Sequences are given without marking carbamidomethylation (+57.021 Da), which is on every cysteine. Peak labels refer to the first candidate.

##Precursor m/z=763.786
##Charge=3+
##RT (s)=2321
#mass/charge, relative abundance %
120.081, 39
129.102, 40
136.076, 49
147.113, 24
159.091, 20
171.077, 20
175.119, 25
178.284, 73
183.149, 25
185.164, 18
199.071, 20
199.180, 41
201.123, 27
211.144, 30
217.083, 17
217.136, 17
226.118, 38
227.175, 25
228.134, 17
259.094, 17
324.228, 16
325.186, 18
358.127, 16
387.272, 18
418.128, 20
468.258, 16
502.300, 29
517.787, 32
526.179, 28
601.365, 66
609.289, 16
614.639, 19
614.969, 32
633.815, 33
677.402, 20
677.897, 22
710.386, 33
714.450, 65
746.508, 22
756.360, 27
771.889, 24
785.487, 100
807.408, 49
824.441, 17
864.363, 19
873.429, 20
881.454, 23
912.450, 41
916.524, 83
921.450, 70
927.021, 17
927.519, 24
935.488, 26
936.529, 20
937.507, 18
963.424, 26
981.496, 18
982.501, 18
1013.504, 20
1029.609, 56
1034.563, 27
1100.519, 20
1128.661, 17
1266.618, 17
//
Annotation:
  120.08 F immonium
  175.12 y1
  199.18 a2
  227.18 b2
  324.23 b3
  325.19 int PQV
  387.27 y3
  502.30 y4
  601.37 y5
  677.40 y12^2
  714.45 y6
  785.49 y7
  916.52 y8
  927.02 y17^2
  927.52 y17^2 iso1
  1029.61 y9
Putative peptide: LIPLPSAPFPQVIMALVDVLR
Match probability: 0.99
Modified residues: none
Bond coverage: 12 of 20
Species: Mus musculus
Neutral mass: 2288.336 Da

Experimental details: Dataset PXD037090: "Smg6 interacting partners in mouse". Material from Mus musculus was analysed. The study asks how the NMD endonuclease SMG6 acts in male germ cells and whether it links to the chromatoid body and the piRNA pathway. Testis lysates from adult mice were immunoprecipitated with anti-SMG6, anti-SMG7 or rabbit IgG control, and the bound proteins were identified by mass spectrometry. Recorded for this sample: material: chromatoid body from testis; genotype: Smg6 germ-cell conditional knockout (Ngn3-Cre); extract: DDX4 immunoprecipitation (chromatoid body isolation). The digestion used trypsin. Fragmentation was carried out by HCD, with LTQ Orbitrap Elite as the instrument.